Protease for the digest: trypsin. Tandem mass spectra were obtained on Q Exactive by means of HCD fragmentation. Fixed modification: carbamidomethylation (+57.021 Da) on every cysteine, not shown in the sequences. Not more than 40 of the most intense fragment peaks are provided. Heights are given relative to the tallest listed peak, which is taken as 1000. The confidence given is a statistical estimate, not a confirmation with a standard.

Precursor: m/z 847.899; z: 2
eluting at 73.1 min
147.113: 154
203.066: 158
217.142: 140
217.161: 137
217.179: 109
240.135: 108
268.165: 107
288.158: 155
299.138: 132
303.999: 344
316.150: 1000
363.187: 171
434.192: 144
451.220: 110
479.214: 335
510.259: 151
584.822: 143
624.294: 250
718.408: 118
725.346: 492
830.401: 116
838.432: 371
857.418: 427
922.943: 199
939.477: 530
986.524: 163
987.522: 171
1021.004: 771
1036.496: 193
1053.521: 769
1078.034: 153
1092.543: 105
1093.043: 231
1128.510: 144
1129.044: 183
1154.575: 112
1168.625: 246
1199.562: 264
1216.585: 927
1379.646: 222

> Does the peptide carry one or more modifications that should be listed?
None to report.

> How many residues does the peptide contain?
Residues: 14.

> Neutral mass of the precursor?
1693.783 Da, which is the difference m/z − 1.00728 multiplied by 2.

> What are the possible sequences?
1. SDLYYNTITNFSEK | 99%

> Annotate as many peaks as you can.
147.113  y1+ +K
363.187  y3+ +SE
510.259  y4+ +F
624.294  y5+ +N
725.346  y6+ +T
838.432  y7+ +I
939.477  y8+ +T
1053.521  y9+ +N
1216.585  y10+ +Y
1379.646  y11+ +Y
203.066  b2+ +SD
316.150  b3+ +L
479.214  b4+ +Y
1036.496  y9-NH3+
1199.562  y10-NH3+
288.158  a3+
451.220  a4+

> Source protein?
Helicase-like transcription factor (HLTF, A0AAA9RXM7), residues 268 to 281.

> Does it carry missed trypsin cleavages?
No missed cleavages.

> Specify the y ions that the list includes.
y1, y3, y4, y5, y6, y7, y8, y9, y10 and y11.